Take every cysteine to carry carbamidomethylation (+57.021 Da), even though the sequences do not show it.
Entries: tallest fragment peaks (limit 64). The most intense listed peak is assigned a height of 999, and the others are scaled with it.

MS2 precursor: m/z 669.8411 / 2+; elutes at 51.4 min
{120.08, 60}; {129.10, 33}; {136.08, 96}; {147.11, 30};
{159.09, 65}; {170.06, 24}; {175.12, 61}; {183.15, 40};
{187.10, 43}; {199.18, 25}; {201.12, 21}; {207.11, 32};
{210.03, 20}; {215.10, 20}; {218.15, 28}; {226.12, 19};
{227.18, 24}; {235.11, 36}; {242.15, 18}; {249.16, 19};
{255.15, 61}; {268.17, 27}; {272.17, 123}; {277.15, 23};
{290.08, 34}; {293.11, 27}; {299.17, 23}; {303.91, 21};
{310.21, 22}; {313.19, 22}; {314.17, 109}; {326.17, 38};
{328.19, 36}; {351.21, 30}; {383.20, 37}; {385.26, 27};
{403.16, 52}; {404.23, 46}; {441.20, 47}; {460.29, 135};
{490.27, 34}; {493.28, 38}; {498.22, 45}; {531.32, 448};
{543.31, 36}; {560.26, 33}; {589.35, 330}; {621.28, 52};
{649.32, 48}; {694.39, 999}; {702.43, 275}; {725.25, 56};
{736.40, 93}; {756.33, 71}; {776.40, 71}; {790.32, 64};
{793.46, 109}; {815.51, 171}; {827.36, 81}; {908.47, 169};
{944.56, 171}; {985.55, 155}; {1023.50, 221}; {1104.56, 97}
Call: AYCELLGFLPR, very likely, 90%
PTMs: only the fixed ones
Formula: C62H95N15O16S
Matched intensity: 27%
Bond coverage: 8 of 10
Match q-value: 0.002
Measured neutral mass: 1337.668 Da
Residues whose order the peaks leave open: A1-Y2, G7-F8
Interpreted peaks:
imm(F): 120.08
imm(Y): 136.08
y1: 175.12
a2: 207.11
b2: 235.11
y2-NH3: 255.15
y2: 272.17
y3: 385.26
int(CEL): 403.16
y5: 589.35
y6: 702.43
y7: 815.51
y8: 944.56

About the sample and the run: Species of origin: Polytomella sp. SAG 198.80. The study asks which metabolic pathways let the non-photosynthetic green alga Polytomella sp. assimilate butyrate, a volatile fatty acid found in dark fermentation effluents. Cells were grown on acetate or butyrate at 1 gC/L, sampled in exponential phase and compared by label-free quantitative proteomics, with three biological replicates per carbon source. Proteins were proteolysed with trypsin. Run on Q Exactive HF.